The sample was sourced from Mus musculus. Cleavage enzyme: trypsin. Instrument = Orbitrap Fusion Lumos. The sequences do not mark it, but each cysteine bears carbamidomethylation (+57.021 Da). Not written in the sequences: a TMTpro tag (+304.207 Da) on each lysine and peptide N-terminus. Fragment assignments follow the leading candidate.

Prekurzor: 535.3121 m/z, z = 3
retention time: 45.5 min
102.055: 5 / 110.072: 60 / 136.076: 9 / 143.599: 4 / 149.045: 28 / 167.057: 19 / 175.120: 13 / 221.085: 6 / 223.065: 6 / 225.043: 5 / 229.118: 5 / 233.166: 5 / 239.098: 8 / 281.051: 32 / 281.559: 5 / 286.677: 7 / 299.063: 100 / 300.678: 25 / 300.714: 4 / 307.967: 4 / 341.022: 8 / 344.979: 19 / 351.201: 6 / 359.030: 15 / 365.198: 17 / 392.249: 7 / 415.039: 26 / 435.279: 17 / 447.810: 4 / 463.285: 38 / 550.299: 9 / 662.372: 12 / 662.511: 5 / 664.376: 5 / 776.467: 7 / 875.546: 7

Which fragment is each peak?
m/z 175.120: y1 +R
m/z 435.279: y3 +FI
m/z 550.299: y4 +D
m/z 776.467: y6 +IL
m/z 875.546: y7 +V
m/z 392.249: b1 +S
m/z 463.285: b2 +A
m/z 300.678: b3^2+ +H
m/z 365.198: b4^2+ +E
m/z 102.055: imm E
m/z 110.072: imm H

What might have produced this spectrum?
SAHEVILDFIR, probability 0.99